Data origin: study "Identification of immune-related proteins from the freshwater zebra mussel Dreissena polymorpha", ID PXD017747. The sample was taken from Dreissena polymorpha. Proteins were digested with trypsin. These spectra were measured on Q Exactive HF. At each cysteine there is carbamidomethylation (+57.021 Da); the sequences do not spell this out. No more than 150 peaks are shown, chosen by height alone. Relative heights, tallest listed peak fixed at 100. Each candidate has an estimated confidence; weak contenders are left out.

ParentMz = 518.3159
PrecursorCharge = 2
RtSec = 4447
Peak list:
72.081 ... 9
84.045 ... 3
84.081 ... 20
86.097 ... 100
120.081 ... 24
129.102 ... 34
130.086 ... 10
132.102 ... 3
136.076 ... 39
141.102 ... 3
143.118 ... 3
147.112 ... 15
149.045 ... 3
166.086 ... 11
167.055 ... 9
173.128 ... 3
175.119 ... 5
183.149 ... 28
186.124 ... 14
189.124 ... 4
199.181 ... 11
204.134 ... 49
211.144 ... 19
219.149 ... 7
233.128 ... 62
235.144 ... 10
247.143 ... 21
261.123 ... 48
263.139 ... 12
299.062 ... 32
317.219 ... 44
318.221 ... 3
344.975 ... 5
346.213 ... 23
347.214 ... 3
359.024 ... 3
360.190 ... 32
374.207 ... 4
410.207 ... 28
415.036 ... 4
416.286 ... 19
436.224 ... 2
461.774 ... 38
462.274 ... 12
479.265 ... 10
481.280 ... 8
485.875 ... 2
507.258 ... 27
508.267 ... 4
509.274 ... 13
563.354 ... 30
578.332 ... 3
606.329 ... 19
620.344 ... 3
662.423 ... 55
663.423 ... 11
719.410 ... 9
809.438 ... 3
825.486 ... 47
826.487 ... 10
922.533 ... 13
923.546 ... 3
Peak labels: y1 = 147.11 | y2 = 204.13 | y3 = 317.22 | y4 = 416.29 | y5 = 563.35 | y6 = 662.42 | y7 = 825.49 | y8 = 922.53 | y8^2 = 461.77 | b2 = 211.14 | b3 = 374.21 | b5 = 620.34 | b6 = 719.41 | y1-H2O = 129.10 | y1-NH3 = 130.09 | y2-H2O = 186.12 | a2 = 183.15 | a3 = 346.21 | internal-VF-CO = 219.15 | internal-PY-CO = 233.13 | internal-YV-CO = 235.14 | internal-VF = 247.14 | internal-PY = 261.12 | internal-YV = 263.14 | internal-PYV = 360.19 | internal-YVF = 410.21 | internal-PYVF = 507.26 | internal-YVFV = 509.27 | internal-PYVFV = 606.33 | immonium V = 72.08 | immonium K-NH3 = 84.08 | immonium L/I = 86.10 | immonium F = 120.08 | immonium Y = 136.08 | y3 iso1 = 318.22 | a3 iso1 = 347.21 | y8^2 iso1 = 462.27 | y6 iso1 = 663.42 | y7 iso1 = 826.49
Possible sequences: {"LPYVFVIGK": 0.99}
Elemental formula: C53H82N10O11
Mass error: +0.8 ppm
Cleavages seen: 8 of 8
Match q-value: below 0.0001
Protein match: 40S ribosomal protein S4 (DPMN_049234, A0A9D4HLY9)
Observed mass: 1034.617 Da
Order not fixed by the main ion series: none